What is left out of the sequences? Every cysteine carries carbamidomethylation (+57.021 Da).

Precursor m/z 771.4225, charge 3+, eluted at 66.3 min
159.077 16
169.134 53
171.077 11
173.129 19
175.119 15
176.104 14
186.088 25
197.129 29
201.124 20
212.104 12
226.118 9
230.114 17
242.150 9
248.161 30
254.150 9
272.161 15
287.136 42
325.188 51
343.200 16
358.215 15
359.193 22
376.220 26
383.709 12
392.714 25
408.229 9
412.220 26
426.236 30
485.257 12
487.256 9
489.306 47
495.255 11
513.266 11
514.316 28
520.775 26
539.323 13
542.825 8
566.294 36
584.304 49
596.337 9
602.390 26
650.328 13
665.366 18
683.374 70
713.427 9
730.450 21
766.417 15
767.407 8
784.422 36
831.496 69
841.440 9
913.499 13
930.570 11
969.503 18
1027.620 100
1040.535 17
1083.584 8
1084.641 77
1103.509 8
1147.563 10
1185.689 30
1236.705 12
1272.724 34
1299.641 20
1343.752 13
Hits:
- PVQTSAVTGQASTGPVTQIIQTK - 99%
Mods: none
Calculated monoisotopic mass: 2311.2383 Da
Protein's organism: Homo sapiens
Neutral mass: 2311.246 Da
Order taken from the database: P1-V2, T22-K23
Peak annotations:
* 159.077 = internal SA
* 169.134 = a2
* 173.129 = internal VT-CO
* 186.088 = internal GQ
* 197.129 = b2
* 201.124 = internal VT
* 212.104 = internal QT-H2O
* 230.114 = internal QT
* 242.150 = internal QI
* 248.161 = y2
* 254.150 = internal GPV
* 272.161 = internal AVT
* 287.136 = internal TGQ
* 325.188 = b3
* 343.200 = internal TQI
* 358.215 = y3-H2O
* 359.193 = y3-NH3
* 376.220 = y3
* 408.229 = b4-H2O
* 426.236 = b4
* 489.306 = y4
* 495.255 = b5-H2O
* 513.266 = b5
* 514.316 = y9(2+)
* 539.323 = internal PVTQI
* 542.825 = y10(2+)
* 566.294 = b6-H2O
* 584.304 = b6
* 602.390 = y5
* 665.366 = b7-H2O
* 683.374 = b7
* 713.427 = y6-NH3
* 730.450 = y6
* 766.417 = b8-H2O
* 784.422 = b8
* 831.496 = y7
* 841.440 = b9
* 930.570 = y8
* 969.503 = b10
* 1027.620 = y9
* 1040.535 = b11
* 1084.641 = y10
* 1185.689 = y11
* 1272.724 = y12
* 1343.752 = y13

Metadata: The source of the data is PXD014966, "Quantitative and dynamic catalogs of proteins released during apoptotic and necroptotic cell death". The sample originates from Homo sapiens. Experimental condition: time: 1 h; method: label-free. Proteolysis was carried out with trypsin. Fragmentation method: HCD.